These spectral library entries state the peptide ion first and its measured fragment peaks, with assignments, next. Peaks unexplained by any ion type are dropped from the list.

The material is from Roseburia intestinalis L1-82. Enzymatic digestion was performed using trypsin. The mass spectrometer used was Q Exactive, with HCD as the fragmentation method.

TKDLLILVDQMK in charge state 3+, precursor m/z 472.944
101.071:0.37 [imm Q] 129.102:1.00 [y1-H2O] 130.086:0.32 [y1-NH3] 147.113:0.46 [y1]
278.153:0.40 [y2] 342.202:0.37 [DLL internal] 343.160:0.45 [VDQ internal] 345.177:0.26 [b3]
389.184:0.29 [y3-NH3] 406.211:0.20 [y3] 458.260:0.39 [b4] 470.297:0.17 [KDLL internal]
521.238:0.80 [y4] 571.345:0.68 [b5] 620.306:0.93 [y5] 684.427:0.32 [b6]
733.390:0.71 [y6]
Reliability: 99%

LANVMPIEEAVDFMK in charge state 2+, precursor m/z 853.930
120.081:0.17 [imm F] 129.102:0.11 [y1-H2O] 147.113:0.07 [y1] 157.133:0.13 [a2]
183.149:0.18 [PI-CO internal] 185.128:0.26 [b2] 186.087:0.16 [AN internal] 186.124:0.28 [NV-CO internal]
211.144:0.09 [PI internal] 214.118:0.20 [NV internal] 285.156:0.24 [ANV internal] 299.171:0.87 [b3]
340.185:0.11 [PIE internal] 345.159:0.09 [NVM internal] 370.245:0.44 [a4] 398.239:0.35 [b4]
425.222:0.09 [y3] 469.230:0.12 [PIEE internal] 529.281:0.07 [b5] 639.331:0.12 [PIEEAV internal]
710.355:0.12 [y6] 839.399:0.08 [y7] 968.440:0.12 [y8] 1178.576:1.00 [y10]
1309.617:0.31 [y11]
Reliability: 99%

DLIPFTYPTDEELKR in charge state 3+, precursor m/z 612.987
136.076:0.25 [imm Y] 175.119:0.16 [y1] 201.123:1.00 [a2] 217.133:0.54 [PF-CO internal]
229.118:0.78 [b2] 245.128:0.42 [PF internal] 249.123:0.06 [FT internal] 328.165:0.22 [PFT-H2O internal]
346.176:0.39 [PFT internal] 416.297:0.06 [y3] 494.259:0.30 [y8 2+] 499.252:0.08 [y12 3+]
509.239:0.07 [PFTY internal] 575.791:0.09 [y9 2+] 657.356:0.24 [y5-NH3] 674.383:0.12 [y5]
699.848:0.07 [y11 2+] 739.370:0.06 [y12-H2O 2+] 748.374:0.13 [y12 2+] 789.408:0.07 [y6]
890.457:0.10 [y7] 987.510:0.87 [y8] 1150.574:0.19 [y9] 1251.622:0.28 [y10]
Reliability: 99%

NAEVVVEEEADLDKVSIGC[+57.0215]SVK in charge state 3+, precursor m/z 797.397
169.061:0.27 [b2-NH3] 171.149:0.15 [VV-CO internal] 186.087:0.98 [b2] 199.144:0.20 [VV internal]
201.087:0.11 [AE internal] 201.123:0.24 [SI internal] 229.118:0.30 [EV internal] 241.082:0.10 [EE-H2O internal]
246.181:0.10 [y2] 259.092:0.12 [EE internal] 298.103:0.20 [b3-NH3] 300.155:0.12 [AEV internal]
315.129:1.00 [b3] 328.186:0.16 [EVV internal] 333.213:0.09 [y3] 358.160:0.10 [VEE internal]
397.171:0.10 [b4-NH3] 414.198:0.35 [b4] 550.265:0.29 [y5] 750.380:0.35 [y7]
825.405:0.10 [y15 2+] 825.908:0.11 [y15 2+ iso1] 849.449:0.16 [y8] 889.926:0.20 [y16 2+]
939.461:0.34 [y17 2+] 977.543:0.15 [y9] 988.995:0.28 [y18 2+] 1038.529:0.15 [y19 2+]
1092.572:0.17 [y10] 1205.656:0.12 [y11] 1320.682:0.13 [y12] 1391.720:0.14 [y13]
Reliability: 99%